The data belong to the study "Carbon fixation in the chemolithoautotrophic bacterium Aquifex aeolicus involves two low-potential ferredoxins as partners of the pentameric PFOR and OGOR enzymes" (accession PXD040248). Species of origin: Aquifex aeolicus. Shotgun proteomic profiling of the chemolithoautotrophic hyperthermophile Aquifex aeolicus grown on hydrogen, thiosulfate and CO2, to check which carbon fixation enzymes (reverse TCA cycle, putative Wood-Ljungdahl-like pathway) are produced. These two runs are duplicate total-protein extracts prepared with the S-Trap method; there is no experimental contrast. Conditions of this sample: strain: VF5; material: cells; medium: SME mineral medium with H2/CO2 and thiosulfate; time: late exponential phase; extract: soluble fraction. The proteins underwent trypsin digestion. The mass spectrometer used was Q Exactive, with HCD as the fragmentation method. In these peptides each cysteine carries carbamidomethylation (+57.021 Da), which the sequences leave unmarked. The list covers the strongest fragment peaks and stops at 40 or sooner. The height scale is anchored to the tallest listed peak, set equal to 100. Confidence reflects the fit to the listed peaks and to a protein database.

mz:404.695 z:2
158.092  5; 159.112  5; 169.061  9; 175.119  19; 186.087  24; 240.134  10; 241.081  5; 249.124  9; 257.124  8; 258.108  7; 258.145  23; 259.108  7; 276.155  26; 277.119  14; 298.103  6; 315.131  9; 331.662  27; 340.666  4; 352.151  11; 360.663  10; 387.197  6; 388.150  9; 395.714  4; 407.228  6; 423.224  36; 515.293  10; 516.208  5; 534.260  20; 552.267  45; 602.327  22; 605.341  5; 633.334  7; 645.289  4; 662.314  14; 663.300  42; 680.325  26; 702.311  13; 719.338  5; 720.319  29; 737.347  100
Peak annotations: y6 at 737.347; y4 at 552.267; y5-17 at 663.300; y3 at 423.224; y6-17 at 720.319; y5-18^2+ at 331.662; y2 at 276.155; y5 at 680.325; internal GQ at 186.087; y2-18 at 258.145; y4-18 at 534.260; internal EF at 277.119; y5-18 at 662.314; y6-17^2+ at 360.663; internal GQE at 315.131; internal EF-28 at 249.124; b3 at 257.124; internal QE at 258.108; internal EF-18 at 259.108; internal GQ-28 at 158.092; y6-18 at 719.338; b5-17 at 516.208; y5^2+ at 340.666
Top candidate: AGQEFEK - confident
Molecular formula: C35H53N9O13
Matched intensity: 77%
Backbone bonds with an ion: 5 of 6
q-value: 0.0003
Taxon: Aquifex aeolicus